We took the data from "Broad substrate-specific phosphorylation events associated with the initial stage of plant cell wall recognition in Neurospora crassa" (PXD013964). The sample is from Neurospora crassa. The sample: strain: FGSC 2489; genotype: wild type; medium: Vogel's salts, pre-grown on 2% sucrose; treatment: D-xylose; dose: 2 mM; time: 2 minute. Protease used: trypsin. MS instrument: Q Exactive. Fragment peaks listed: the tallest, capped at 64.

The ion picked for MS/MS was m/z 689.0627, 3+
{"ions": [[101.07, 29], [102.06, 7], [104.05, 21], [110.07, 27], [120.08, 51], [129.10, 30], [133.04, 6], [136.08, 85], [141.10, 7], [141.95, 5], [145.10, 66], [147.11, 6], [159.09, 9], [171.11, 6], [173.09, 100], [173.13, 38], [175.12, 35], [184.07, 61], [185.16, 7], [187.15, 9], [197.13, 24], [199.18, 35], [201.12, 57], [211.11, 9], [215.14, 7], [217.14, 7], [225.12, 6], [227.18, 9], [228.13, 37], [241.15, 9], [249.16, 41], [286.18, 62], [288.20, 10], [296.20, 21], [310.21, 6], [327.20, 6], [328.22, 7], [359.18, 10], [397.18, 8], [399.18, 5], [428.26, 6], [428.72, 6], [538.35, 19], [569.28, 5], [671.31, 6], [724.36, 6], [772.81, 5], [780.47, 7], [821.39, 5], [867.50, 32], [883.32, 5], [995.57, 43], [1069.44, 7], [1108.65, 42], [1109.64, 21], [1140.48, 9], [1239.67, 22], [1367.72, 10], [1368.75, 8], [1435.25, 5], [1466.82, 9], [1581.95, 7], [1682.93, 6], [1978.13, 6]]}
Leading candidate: TALITVVQMIQSLEHILR (prob. 0.99)
Mods: none
Molecular formula: C92H161N25O26S
Calculated monoisotopic mass: 2064.1765 Da
Explained intensity: 41%
Cleavages seen: 10 of 17
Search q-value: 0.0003
Protein: SAM binding domain-containing protein (NCU07784, Q1K681)
Residues: 737-754
Peak assignments:
- 175.12: y1
- 288.20: y2
- 538.35: y4
- 780.47: y6
- 867.50: y7
- 995.57: y8
- 1108.65: y9
- 1466.82: y12
- 173.09: b2
- 286.18: b3
- 145.10: a2
- 310.21: int LIT-18
- 328.22: int LIT
- 359.18: int VQM
- 101.07: imm. Q
- 102.06: imm. E
- 104.05: imm. M
- 110.07: imm. H